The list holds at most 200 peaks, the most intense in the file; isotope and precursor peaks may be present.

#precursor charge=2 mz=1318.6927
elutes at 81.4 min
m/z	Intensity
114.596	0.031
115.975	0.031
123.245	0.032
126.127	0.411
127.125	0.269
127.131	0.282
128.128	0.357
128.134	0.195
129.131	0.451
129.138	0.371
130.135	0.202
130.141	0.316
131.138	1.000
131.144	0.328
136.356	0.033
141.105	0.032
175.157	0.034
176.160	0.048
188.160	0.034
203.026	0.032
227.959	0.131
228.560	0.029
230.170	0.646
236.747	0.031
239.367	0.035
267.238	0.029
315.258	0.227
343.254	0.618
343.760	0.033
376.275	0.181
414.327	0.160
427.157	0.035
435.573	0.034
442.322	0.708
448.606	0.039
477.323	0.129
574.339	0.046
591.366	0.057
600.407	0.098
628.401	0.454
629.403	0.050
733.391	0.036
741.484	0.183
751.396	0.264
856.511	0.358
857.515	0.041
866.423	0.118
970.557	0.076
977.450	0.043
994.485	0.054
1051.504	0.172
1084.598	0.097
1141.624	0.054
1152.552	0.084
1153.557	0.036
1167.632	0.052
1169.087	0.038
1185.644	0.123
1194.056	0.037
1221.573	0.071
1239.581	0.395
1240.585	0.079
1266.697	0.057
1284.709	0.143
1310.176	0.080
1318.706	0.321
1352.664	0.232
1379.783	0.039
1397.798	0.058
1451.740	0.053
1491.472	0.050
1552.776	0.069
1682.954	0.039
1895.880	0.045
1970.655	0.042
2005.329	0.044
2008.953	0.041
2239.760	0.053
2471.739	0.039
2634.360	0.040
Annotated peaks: y1 +K[+229.1629] = 376.28 | y2 +T = 477.32 | y3 +N = 591.37 | y4 +C[+57.0215] = 751.40 | y5 +D = 866.42 | y6 +Q = 994.49 | y7 +G = 1051.50 | y8 +T = 1152.55 | y9 +S = 1239.58 | y10 +I = 1352.66 | y11 +V = 1451.74 | y12 +T = 1552.78 | y15 +DNN = 1895.88 | b1 +[+229.1629]-L = 343.25 | b2 +V = 442.32 | b3 +W = 628.40 | b4 +L = 741.48 | b5 +D = 856.51 | b6 +N = 970.56 | b7 +N = 1084.60 | b8 +T = 1185.64 | b9 +V = 1284.71 | b10 +I = 1397.80 | y3-NH3 = 574.34 | y4-H2O = 733.39 | y6-NH3 = 977.45 | y9-H2O = 1221.57 | b8-H2O = 1167.63 | b9-H2O = 1266.70 | b10-H2O = 1379.78 | a1 = 315.26 | a2 = 414.33 | a3 = 600.41 | p-NH3^2 = 1310.18 | whole tag = 230.17 | reporter ion = 126.13 | reporter ion = 127.13 | reporter ion = 127.13 | reporter ion = 128.13 | reporter ion = 128.13 | reporter ion = 129.13 | reporter ion = 129.14 | reporter ion = 130.14 | reporter ion = 130.14 | reporter ion = 131.14 | reporter ion = 131.14 | b3 isotope = 629.40 | b5 isotope = 857.52 | y8 isotope = 1153.56 | y9 isotope = 1240.59
Peptide call: [+229.1629]-LVWLDNNTVISTGQDC[+57.0215]NTK[+229.1629], 0.99
Mods: a TMT 6/10/11-plex tag on the N-terminus, carbamidomethylation on C16 and a TMT 6/10/11-plex tag on K19
Precursor error: +1.0 ppm
Matched intensity: 88%
Bond coverage: 18 of 18
Measured neutral mass: 2635.371 Da
Order taken from the database: none

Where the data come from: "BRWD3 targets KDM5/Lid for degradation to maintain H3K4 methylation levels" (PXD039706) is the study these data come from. Sample origin: Drosophila melanogaster. The study asks how the Cul4-DDB1 substrate receptor BRWD3 controls H3K4 methylation in Drosophila. Anti-HA immunoprecipitates from embryos expressing BRWD3-HA and from Oregon-R control embryos (three biological replicates each) were TMT-labelled, pooled and analysed together to find BRWD3 interactors. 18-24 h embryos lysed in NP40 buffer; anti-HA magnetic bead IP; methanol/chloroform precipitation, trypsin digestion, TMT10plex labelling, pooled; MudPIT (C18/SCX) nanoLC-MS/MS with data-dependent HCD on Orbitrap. Recorded for this sample: material: embryos; time: 18-24 h after egg laying; extract: anti-HA immunoprecipitation; mixed conditions: BRWD3-HA IP and Oregon-R control IP, 3 replicates each. The protease here was trypsin. The instrument in this experiment was Orbitrap Fusion; ions were fragmented by HCD.